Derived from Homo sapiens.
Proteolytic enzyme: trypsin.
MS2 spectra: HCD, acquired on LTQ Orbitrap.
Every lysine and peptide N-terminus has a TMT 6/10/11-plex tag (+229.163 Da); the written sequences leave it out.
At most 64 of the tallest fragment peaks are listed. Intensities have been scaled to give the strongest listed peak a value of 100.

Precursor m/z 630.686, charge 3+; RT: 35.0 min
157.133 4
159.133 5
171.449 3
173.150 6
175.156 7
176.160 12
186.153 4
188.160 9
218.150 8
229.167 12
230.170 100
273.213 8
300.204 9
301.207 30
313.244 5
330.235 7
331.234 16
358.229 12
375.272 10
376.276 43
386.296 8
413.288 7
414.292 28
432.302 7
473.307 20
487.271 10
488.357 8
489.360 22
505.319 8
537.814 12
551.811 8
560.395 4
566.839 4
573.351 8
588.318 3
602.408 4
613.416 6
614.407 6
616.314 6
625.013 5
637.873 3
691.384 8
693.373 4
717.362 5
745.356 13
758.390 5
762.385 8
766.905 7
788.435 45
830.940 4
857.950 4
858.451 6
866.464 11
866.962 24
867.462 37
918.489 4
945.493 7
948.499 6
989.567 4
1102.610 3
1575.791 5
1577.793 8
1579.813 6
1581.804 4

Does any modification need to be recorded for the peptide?
No, none.

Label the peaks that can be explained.
376.276 [y_1+ +K], 505.319 [y_2+ +E], 691.384 [y_4+ +GE], 788.435 [y_5+ +P], 573.351 [y_6++ +K], 637.873 [y_7++ +E], 358.229 [b_1+ +Q], 487.271 [b_2+ +E], 616.314 [b_3+ +E], 745.356 [b_4+ +E], 1102.610 [b_5+ +K], 551.811 [b_5++], 693.373 [b_8++ +PGE], 330.235 [a_1+], 588.318 [a_3+], 717.362 [a_4+], 625.013 [precursor-NH3+++], 230.170 [whole tag]

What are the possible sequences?
#1 QEEEKPGEEK (prob. 0.99)

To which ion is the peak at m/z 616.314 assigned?
That peak, m/z 616.314, is b_3+: the first 3 residues (QEE), charge 1+.